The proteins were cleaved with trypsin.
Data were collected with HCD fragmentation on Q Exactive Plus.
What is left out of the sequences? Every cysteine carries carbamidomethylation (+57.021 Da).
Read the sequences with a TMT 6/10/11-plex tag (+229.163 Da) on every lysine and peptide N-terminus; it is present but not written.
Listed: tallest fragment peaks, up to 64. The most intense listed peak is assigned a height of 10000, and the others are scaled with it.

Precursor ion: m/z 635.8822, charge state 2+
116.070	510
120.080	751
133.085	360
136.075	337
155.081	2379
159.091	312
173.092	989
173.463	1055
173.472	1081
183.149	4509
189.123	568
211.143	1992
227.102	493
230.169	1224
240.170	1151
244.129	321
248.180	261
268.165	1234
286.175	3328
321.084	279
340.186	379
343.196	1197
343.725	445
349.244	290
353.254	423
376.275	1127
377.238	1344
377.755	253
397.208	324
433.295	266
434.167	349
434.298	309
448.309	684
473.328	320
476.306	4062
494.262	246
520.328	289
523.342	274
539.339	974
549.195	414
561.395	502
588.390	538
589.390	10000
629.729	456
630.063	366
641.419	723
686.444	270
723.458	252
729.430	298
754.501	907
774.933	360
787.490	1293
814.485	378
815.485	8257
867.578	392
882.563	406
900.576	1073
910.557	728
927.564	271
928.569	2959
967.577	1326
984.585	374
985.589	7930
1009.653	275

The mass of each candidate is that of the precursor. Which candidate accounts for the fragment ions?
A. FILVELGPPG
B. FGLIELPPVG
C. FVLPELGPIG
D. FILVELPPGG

Candidate C. b and y ions with a match: 2 for A, 1 for B, 10 for C and 1 for D.

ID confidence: high, 99%
Labelled peaks: 189.123 y2 | 286.175 y3 | 343.196 y4 | 377.238 b1 | 476.306 b2 | 589.390 b3 | 686.444 b4 | 815.485 b5 | 928.569 b6 | 985.589 b7 | 268.165 y3-H2O | 910.557 b6-H2O | 967.577 b7-H2O | 349.244 a1 | 448.309 a2 | 561.395 a3 | 787.490 a5 | 900.576 a6 | 155.081 int(GP) | 183.149 int(LP-CO) | 211.143 int(LP) | 227.102 int(PE) | 340.186 int(LPE) | 397.208 int(PELG) | 494.262 int(PELGP) | 120.080 F immonium | 230.169 tag ion